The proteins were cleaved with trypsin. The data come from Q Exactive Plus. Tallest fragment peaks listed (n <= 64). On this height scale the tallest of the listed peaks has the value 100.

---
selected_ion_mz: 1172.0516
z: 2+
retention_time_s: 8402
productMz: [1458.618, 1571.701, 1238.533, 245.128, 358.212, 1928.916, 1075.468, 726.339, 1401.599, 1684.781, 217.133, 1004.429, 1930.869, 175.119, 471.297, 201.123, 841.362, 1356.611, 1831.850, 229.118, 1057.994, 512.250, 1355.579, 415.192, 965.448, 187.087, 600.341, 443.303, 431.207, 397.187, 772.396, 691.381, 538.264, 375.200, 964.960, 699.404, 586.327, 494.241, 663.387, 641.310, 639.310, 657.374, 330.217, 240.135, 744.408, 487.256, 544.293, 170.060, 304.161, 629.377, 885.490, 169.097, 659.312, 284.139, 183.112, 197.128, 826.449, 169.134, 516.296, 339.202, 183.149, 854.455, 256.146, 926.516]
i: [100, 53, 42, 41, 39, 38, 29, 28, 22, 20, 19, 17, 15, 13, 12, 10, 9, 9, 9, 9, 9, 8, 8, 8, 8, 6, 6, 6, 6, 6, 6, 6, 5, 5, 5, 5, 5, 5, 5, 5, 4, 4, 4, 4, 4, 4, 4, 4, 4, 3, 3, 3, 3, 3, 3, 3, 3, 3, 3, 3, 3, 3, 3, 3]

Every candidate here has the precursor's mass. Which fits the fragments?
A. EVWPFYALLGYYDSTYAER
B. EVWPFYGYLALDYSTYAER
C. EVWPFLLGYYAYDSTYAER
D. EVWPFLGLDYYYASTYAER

EVWPFLLGYYAYDSTYAER, labeled C. Matched b and y ions: 17 for A, 16 for B, 24 for C and 18 for D.

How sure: 99%
Peaks accounted for: 1458.618 (y12) | 1571.701 (y13) | 1238.533 (y10) | 245.128 (internal PF) | 358.212 (internal PFL) | 1928.916 (y16) | 1075.468 (y9) | 726.339 (y6) | 1401.599 (y11) | 1684.781 (y14) | 217.133 (internal PF-CO) | 1004.429 (y8) | 175.119 (y1) | 471.297 (internal PFLL) | 201.123 (a2) | 841.362 (y7) | 1831.850 (y15) | 229.118 (b2) | 1057.994 (y17^2) | 512.250 (b4) | 415.192 (b3) | 431.207 (internal WPF) | 397.187 (b3-H2O) | 772.396 (b6) | 691.381 (internal PFLLGY) | 538.264 (y4) | 375.200 (y3) | 964.960 (y16^2) | 494.241 (b4-H2O) | 641.310 (b5-H2O) | 639.310 (y5) | 744.408 (a6) | 544.293 (internal WPFL) | 304.161 (y2) | 885.490 (b7) | 659.312 (b5) | 284.139 (internal WP) | 256.146 (internal WP-CO)